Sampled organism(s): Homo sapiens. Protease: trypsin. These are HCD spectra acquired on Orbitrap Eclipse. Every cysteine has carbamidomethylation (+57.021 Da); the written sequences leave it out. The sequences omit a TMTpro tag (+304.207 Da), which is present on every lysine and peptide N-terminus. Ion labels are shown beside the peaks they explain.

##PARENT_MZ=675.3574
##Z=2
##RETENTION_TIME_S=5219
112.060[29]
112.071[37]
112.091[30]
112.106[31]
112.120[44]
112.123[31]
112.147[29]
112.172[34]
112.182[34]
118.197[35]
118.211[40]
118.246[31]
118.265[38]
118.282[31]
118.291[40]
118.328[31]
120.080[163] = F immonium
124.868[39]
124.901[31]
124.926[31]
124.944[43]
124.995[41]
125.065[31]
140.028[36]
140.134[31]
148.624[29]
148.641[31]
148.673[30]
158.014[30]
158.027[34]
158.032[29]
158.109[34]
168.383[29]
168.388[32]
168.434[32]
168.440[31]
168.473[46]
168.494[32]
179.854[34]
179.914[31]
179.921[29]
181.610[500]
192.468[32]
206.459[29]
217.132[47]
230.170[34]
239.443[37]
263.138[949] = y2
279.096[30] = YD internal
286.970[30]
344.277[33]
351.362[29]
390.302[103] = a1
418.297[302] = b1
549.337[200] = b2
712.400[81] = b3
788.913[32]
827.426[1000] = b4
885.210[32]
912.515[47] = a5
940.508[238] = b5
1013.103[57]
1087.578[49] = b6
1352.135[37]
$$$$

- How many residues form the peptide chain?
  The peptide is 8 residues long.

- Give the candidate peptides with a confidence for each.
  IMYDIFPF [almost certain]